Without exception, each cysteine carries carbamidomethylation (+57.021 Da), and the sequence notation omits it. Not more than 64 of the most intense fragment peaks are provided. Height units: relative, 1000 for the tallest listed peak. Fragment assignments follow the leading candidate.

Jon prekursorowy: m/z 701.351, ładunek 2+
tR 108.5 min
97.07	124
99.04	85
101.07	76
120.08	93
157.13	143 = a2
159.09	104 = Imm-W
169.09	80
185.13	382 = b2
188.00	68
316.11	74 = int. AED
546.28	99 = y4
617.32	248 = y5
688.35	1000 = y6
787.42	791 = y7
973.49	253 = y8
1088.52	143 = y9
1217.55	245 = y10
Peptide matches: {"LAEDWVAAWNAR": "99%"}
Formula: C64H92N18O18 | Explained intensity: 87% | Bonds covered: 7 of 11 | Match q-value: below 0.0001 | Observed mass: 1400.687 Da | Stretches of unproven order: L1-A2, W9-R12

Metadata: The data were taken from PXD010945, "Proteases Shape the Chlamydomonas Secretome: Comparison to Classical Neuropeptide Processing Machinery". The biological material was derived from Chlamydomonas reinhardtii. Experimental condition: material: soluble secretome of mating gametes; extract: SDS-PAGE gel slice, tryptic digest. Digestion: trypsin. Which instrument? Orbitrap Fusion.